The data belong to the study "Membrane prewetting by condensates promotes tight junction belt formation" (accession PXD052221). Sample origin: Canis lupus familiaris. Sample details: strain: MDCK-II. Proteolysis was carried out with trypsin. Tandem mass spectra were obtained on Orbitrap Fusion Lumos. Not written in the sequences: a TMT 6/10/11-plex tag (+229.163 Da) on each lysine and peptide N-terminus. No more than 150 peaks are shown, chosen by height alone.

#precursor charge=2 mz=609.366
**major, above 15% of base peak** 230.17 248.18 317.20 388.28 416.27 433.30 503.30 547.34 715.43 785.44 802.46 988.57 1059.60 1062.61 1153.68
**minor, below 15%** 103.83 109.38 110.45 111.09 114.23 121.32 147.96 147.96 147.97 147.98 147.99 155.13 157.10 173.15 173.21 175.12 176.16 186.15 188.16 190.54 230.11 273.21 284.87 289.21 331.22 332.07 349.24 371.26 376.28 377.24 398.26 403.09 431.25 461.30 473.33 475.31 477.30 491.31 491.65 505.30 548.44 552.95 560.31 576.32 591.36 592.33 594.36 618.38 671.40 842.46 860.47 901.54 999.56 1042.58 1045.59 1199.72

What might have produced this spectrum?
SVSPANGK, 99%

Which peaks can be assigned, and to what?
y1: 376.28
y2: 433.30
y3: 547.34
y4: 618.38
y5: 715.43
y6: 802.46
y7: 901.54
b1: 317.20
b2: 416.27
b3: 503.30
b5: 671.40
b6: 785.44
b7: 842.46
b2-H2O: 398.26
a1: 289.21
a2: 388.28
a3: 475.31
tag ion: 230.17

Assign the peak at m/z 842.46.
The annotation at m/z 842.46 is b7, which stands for the first 7 residues (SVSPANG), charge 1+.